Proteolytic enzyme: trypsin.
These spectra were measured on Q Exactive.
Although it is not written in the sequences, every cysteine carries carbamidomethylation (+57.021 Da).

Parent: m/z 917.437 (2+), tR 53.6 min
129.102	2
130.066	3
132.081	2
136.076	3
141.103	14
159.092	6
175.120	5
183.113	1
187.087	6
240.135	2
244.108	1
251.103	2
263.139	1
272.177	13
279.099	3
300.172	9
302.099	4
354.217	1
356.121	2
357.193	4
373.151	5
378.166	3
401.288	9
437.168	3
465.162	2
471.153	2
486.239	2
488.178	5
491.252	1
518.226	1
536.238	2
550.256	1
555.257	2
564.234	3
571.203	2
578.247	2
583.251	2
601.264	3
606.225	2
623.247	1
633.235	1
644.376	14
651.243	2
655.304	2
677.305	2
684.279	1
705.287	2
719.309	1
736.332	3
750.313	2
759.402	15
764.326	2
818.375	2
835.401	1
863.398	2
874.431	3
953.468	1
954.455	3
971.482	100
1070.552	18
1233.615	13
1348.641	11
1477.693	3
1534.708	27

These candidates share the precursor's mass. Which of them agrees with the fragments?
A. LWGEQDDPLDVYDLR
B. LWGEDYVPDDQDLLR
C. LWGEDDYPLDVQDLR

B
Matched ions (b and y): 7 for A, 17 for B and 9 for C.

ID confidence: 99%
Ion assignments: 175.120 -> y1 +R, 401.288 -> y3 +LL, 644.376 -> y5 +QD, 759.402 -> y6 +D, 874.431 -> y7 +D, 971.482 -> y8 +P, 1070.552 -> y9 +V, 1233.615 -> y10 +Y, 1348.641 -> y11 +D, 1477.693 -> y12 +E, 1534.708 -> y13 +G, 300.172 -> b2 +LW, 357.193 -> b3 +G, 486.239 -> b4 +E, 601.264 -> b5 +D, 764.326 -> b6 +Y, 863.398 -> b7 +V, 953.468 -> y8-H2O, 954.455 -> y8-NH3, 583.251 -> b5-H2O, 272.177 -> a2, 736.332 -> a6, 835.401 -> a7, 244.108 -> internal-WG, 251.103 -> internal-DY-CO, 263.139 -> internal-YV, 279.099 -> internal-DY, 302.099 -> internal-GED, 373.151 -> internal-WGE, 378.166 -> internal-DYV, 465.162 -> internal-GEDY, 488.178 -> internal-WGED, 571.203 -> internal-PDDQD, 136.076 -> Y immonium, 159.092 -> W immonium